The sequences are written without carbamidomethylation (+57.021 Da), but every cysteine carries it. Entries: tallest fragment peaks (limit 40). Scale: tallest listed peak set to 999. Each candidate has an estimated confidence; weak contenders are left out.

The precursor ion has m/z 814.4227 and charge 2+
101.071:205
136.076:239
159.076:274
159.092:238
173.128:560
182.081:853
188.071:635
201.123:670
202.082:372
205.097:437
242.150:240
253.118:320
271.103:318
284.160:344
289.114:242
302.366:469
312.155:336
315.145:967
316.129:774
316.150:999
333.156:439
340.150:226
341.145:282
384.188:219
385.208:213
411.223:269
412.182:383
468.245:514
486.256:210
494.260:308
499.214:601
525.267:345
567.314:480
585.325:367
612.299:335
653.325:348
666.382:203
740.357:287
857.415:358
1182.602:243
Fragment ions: y_1 at 205.097, y_2 at 333.156, y_7 at 857.415, b_2 at 201.123, b_3 at 316.150, b_5 at 486.256, b_6 at 585.325, b_12 at 1182.602, y_2-H2O at 315.145, y_2-NH3 at 316.129, b_4-H2O at 411.223, b_5-H2O at 468.245, b_6-H2O at 567.314, b_7-H2O at 666.382, a_2 at 173.128, int. LQ at 242.150, int. VSP at 284.160, int. PEN at 341.145, int. VDIG at 385.208, int. PENA at 412.182, int. PENAL at 525.267, int. PENALQ at 653.325, imm Q at 101.071, imm W at 159.092
Best candidate: TVDIGVVSPENALQW, probability 0.99
Mods: none
Chemical formula: C73H114N18O24
Mass error: +3.4 ppm
Matched intensity: 63%
Bonds covered: 8 of 14
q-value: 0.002
Protein: NADH-quinone oxidoreductase subunit D (nuoD, Q5ZRU1)
Neutral mass: 1626.831 Da
Peptide ends: one end was not made by the enzyme

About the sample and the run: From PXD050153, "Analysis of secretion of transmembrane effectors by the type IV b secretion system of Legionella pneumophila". The sample was obtained from Legionella pneumophila. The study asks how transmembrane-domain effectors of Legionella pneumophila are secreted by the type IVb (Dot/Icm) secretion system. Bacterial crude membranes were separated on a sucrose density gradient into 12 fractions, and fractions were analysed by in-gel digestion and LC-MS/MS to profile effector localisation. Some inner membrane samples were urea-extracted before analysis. Peptides were generated by digestion with trypsin. Spectra were recorded on Q Exactive using HCD fragmentation.